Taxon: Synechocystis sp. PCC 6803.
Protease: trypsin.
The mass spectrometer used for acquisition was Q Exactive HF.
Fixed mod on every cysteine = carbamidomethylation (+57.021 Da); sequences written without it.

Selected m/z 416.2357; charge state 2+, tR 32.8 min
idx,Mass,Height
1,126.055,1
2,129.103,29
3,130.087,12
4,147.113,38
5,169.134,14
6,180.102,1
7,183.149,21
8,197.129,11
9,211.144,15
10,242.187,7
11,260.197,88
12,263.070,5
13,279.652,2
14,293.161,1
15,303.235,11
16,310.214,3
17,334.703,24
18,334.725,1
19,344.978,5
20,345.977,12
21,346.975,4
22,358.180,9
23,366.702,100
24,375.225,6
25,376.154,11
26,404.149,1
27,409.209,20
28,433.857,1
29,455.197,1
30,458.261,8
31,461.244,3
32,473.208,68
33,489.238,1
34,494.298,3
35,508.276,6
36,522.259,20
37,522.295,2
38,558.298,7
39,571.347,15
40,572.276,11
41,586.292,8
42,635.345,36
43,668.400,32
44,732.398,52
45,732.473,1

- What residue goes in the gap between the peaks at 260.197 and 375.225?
  Observed difference: 115.028. Matching residue: aspartate (D). Residue mass: 115.027.

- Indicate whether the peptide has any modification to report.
  Yes. Present: oxidation on M4.

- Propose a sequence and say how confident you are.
  VPLM[Oxidation]DIK, high

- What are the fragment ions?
  - y1-H2O+, 129.103
- y1-NH3+, 130.087
- y1+, 147.113
- a2+, 169.134
- int. PL-CO, 183.149
- b2+, 197.129
- int. PL, 211.144
- y2-H2O+, 242.187
- y2+, 260.197
- int. M[Oxidation]D, 263.070
- b3+, 310.214
- y6-CH4SO++, 334.703
- int. PLM[Oxidation], 358.180
- y6++, 366.702
- y3+, 375.225
- int. LM[Oxidation]D, 376.154
- y4-CH4SO+, 458.261
- int. PLM[Oxidation]D, 473.208
- int. LM[Oxidation]DI, 489.238
- b5-CH4SO+, 508.276
- y4+, 522.259
- y5-CH4SO+, 571.347
- b5+, 572.276
- int. PLM[Oxidation]DI, 586.292
- y5+, 635.345
- y6-CH4SO+, 668.400
- y6+, 732.398

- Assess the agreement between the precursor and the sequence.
  Compared with the calculated m/z (416.2359), the error amounts to -0.4 ppm.

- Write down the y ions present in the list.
  y1, y2, y3, y4, y5 and y6.